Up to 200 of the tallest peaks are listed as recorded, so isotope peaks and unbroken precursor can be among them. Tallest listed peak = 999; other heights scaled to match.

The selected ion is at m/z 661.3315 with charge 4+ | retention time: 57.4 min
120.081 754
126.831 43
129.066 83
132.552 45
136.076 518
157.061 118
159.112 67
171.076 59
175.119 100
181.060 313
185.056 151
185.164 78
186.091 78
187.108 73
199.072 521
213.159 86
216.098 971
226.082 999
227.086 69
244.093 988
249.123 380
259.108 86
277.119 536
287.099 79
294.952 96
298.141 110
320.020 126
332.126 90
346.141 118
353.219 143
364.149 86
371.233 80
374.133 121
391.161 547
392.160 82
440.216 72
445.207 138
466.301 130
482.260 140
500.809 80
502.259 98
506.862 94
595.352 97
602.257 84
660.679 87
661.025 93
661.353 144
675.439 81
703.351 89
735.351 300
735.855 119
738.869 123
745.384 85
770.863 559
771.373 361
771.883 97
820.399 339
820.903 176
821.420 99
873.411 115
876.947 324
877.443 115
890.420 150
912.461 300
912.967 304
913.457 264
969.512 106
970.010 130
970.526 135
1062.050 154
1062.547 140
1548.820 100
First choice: NEFESVLALVAYYQM(+15.99)EHRASLR (prob. 90%)
Mods: oxidation on M15 | Formula: C117H180N32O36S | Backbone bonds with an ion: 9 of 21 | From protein: NCK-interacting protein with SH3 domain (NCKIPSD, Q9NZQ3) | Taxon: Homo sapiens | Observed mass: 2641.297 Da | Order not shown by the fragments: N1-E2, S5-L7, Y12-L21
Peak annotations: 175.119 = y1; 735.351 = y11++; 770.863 = y12++; 820.399 = y13++; 876.947 = y14++; 912.461 = y15++; 1062.050 = y18++; 244.093 = b2; 391.161 = b3; 890.420 = b8; 703.351 = y11-CH4SO++; 738.869 = y12-CH4SO++; 226.082 = b2-H2O; 374.133 = b3-NH3; 873.411 = b8-NH3; 216.098 = a2; 159.112 = int. SV-CO; 185.164 = int. VL-CO; 187.108 = int. SV; 213.159 = int. VL; 249.123 = int. EF-CO; 259.108 = int. EF-H2O; 277.119 = int. EF; 346.141 = int. FES-H2O; 364.149 = int. FES; 120.081 = imm(F); 136.076 = imm(Y); 227.086 = b2-H2O M+1; 392.160 = b3 M+1; 735.855 = y11++ M+1; 820.903 = y13++ M+1; 877.443 = y14++ M+1; 912.967 = y15++ M+1; 1062.547 = y18++ M+1

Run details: The sample was taken from Homo sapiens. For digestion, trypsin was used. Acquired with HCD fragmentation.